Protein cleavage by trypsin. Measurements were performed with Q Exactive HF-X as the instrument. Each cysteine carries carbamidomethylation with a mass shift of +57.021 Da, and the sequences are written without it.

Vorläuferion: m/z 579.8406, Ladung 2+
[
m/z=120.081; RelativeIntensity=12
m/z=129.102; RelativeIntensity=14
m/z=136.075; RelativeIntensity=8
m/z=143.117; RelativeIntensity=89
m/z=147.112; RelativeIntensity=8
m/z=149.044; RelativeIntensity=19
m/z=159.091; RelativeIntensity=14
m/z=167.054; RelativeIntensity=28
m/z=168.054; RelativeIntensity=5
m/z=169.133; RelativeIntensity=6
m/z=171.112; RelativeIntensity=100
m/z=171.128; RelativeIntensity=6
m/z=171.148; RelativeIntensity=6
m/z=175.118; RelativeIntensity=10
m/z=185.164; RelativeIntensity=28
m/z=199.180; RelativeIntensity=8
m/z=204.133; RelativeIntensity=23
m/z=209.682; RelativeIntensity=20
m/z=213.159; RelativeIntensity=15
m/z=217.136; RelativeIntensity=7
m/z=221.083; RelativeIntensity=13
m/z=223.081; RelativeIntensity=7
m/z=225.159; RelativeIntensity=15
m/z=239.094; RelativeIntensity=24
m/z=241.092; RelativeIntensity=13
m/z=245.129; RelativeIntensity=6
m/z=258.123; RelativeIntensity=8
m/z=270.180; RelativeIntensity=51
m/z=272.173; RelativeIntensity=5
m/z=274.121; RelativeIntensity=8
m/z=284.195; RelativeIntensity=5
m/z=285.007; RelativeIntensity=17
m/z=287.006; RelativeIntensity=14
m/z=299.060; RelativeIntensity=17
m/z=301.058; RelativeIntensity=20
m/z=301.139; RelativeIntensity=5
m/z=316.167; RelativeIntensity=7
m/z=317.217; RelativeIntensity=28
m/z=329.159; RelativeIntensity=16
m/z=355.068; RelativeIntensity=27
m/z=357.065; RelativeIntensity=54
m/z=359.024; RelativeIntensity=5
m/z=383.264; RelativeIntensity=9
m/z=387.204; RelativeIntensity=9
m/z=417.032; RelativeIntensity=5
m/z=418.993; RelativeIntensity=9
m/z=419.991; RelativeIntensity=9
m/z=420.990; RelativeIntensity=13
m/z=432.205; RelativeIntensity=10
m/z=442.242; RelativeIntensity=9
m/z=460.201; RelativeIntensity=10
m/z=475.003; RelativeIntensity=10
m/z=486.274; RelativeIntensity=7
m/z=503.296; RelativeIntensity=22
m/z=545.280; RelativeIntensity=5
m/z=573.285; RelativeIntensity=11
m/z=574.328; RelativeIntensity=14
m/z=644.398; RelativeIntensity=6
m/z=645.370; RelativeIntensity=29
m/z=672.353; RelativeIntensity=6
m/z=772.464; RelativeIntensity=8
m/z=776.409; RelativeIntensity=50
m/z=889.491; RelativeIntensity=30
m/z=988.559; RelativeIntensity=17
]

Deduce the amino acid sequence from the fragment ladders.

Precursor: m/z 579.8406; charge: 2+; neutral mass: 1157.667 Da.

y series from the C-terminal end, starting value H2O + H+ (19.018):
y1 147.112: +128.094 = K
y2 204.133: +57.021 = G
y3 317.217: +113.084 = L/I
y4 503.296: +186.079 = W
y5 574.328: +71.032 = A
y6 645.370: +71.042 = A
y7 776.409: +131.039 = M
y8 889.491: +113.082 = L/I
y9 988.559: +99.068 = V
The gap from the last y ion to the whole peptide (MH+) is 170.11, which corresponds to a gap that may be A + V, or G + L/I (this step gives no order)

The b-ion series, read from the N-terminus, with a start of 1.007 (one proton):
b2 171.112: +170.105 = a gap that may be A + V, or G + L/I (this step gives no order)
b3 270.180: +99.068 = V
b4 383.264: +113.084 = L/I

The steps fix (170.105 Da)VLMAAWLGK, where a mass stands for residues that they leave open. I and L are not distinguished.

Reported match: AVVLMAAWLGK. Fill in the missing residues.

AV weighs 170.106, for the gap of 170.105.
Whole peptide: calculated 1157.663 Da, measured 1157.667.

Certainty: 99%
Fragment ions:
y1	147.112
y2	204.133
y3	317.217
y4	503.296
y5	574.328
y6	645.370
y7	776.409
y8	889.491
y9	988.559
b2	171.112
b3	270.180
b4	383.264
y1-H2O	129.102
y4-NH3	486.274
a2	143.117
internal-VL-CO	185.164
internal-VL	213.159
internal-LM-CO	217.136
internal-LM	245.129
internal-AW	258.123
internal-MAA	274.121
internal-LMA	316.167
internal-AAW	329.159
internal-LMAA	387.204
internal-AAWL	442.242
internal-MAAW	460.201
Imm-W	159.091